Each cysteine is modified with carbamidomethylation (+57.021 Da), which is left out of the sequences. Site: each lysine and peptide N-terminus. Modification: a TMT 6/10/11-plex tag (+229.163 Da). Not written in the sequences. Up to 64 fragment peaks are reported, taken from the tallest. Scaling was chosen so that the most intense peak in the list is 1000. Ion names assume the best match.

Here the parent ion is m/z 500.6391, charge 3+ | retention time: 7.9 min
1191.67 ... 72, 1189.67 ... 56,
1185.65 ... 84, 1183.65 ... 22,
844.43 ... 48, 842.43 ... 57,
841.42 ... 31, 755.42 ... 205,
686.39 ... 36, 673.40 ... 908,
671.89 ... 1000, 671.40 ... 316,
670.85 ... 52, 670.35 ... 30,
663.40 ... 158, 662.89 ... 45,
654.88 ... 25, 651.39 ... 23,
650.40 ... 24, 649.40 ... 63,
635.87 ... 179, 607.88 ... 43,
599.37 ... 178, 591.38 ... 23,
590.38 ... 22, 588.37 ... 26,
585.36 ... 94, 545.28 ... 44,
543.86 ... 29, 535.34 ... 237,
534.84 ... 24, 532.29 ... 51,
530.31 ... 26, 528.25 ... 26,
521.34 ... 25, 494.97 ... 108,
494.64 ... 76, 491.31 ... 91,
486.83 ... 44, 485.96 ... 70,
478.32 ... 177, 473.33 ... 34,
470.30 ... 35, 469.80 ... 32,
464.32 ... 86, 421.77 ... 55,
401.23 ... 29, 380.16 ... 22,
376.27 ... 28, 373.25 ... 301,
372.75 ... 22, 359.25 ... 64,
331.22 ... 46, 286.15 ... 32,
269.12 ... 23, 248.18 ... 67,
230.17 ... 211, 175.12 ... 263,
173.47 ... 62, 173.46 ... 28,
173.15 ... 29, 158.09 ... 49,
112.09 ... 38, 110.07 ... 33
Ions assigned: 175.12 y(1) +R, 545.28 y(4) +NQQ, 755.42 y(6) +PL, 585.36 y(8)(2+) +GK, 331.22 b(1) +T, 373.25 b(3)(2+) +GK, 478.32 b(5)(2+) +PL, 535.34 b(6)(2+) +N, 599.37 b(7)(2+) +Q, 663.40 b(8)(2+) +Q, 158.09 y(1)-17, 286.15 y(2)-17, 528.25 y(4)-17, 469.80 b(5)-17(2+), 494.64 precursor-18(3+), 494.97 precursor-17(3+), 112.09 imm. R-17, 230.17 tag ion, 470.30 b(5)-17(2+) isotope
First choice: TGKPLNQQR (very high, 99%)
Monoisotopic mass: 1498.8986 Da | Error: -2.1 ppm | Matched intensity: 36% | Bond coverage: 6 of 8 | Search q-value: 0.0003

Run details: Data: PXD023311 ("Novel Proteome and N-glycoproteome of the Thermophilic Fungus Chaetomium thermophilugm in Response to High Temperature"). Species sampled: Thermochaetoides thermophila. Sample details: strain: CGMCC 3.17990; material: mycelium; medium: CCM medium; time: 3 days growth; temperature: 30, 50 and 55 °C mixed in one TMT set; fraction: 13. Digestion protease: trypsin. The spectra come from Q Exactive Plus, and fragmentation was by HCD.